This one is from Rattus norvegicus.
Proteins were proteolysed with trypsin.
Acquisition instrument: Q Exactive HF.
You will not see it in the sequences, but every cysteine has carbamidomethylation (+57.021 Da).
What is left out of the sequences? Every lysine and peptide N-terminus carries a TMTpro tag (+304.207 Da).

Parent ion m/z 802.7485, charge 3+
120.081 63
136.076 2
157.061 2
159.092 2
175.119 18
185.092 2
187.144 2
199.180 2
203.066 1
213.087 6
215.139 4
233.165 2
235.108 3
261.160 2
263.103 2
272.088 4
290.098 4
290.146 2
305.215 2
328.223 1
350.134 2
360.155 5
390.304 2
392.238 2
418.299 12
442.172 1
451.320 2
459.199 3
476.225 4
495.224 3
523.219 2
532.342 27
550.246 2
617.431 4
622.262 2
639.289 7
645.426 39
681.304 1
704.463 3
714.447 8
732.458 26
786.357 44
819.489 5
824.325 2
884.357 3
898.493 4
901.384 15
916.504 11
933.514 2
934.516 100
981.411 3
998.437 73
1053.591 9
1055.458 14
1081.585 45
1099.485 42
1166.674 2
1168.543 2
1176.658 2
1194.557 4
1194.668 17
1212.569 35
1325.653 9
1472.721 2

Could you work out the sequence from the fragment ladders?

In neutral form, the 3+ precursor at m/z 802.7485 has a mass of 2405.224 Da.

y series from the C-terminal end, starting value H2O + H+ (19.018):
y1 175.119: +156.101 = R
y2 290.146: +115.027 = D
y3 476.225: +186.079 = W
y4 639.289: +163.064 = Y
y5 786.357: +147.068 = F
y6 901.384: +115.027 = D
y7 998.437: +97.053 = P
y8 1099.485: +101.048 = T
y9 1212.569: +113.084 = L/I
y10 1325.653: +113.084 = L/I
y11 1472.721: +147.068 = F
Taking the last y ion from MH+ leaves 933.51 = residues left unassigned

The b ladder begins at 1.007 (a proton) and is read from the N-terminus:
b1 418.299: +417.292 = L/I with the terminal +304.21
b2 532.342: +114.043 = N
b3 645.426: +113.084 = L/I
b4 732.458: +87.032 = S
b5 819.489: +87.031 = S
b6 934.516: +115.027 = D
b7 1081.585: +147.069 = F
b8 1194.668: +113.083 = L/I

The spectrum matches INLSSDFLITPDFYWDR, whose calculated mass is 2405.223 Da. The mass differences alone cannot distinguish L from I.

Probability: 99%
Interpreted peaks: imm. F 120.081, imm. Y 136.076, imm. W 159.092, y1 175.119, int PD-CO 185.092, int IT-CO 187.144, int SD 203.066, int PD 213.087, int IT 215.139, int FL-CO 233.165, int DF-CO 235.108, int FL 261.160, int DF 263.103, int SSD-H2O 272.088, int SSD 290.098, y2 290.146, tag ion 305.215, int LIT 328.223, int SDF 350.134, int PDF 360.155, a1 390.304, b1 418.299, y3-NH3 459.199, y3 476.225, int PDFY 523.219, b2 532.342, y8 2+ 550.246, a3 617.431, y4-NH3 622.262, y4 639.289, b3 645.426, a4 704.463, b4-H2O 714.447, b4 732.458, y5 786.357, b5 819.489, int PDFYWD 824.325, y6-NH3 884.357, y6 901.384, b6-H2O 916.504, b6 934.516, y7-NH3 981.411, y7 998.437, a7 1053.591, b7 1081.585, y8 1099.485, a8 1166.674, b8-H2O 1176.658, y9-H2O 1194.557, b8 1194.668, y9 1212.569, y10 1325.653, y11 1472.721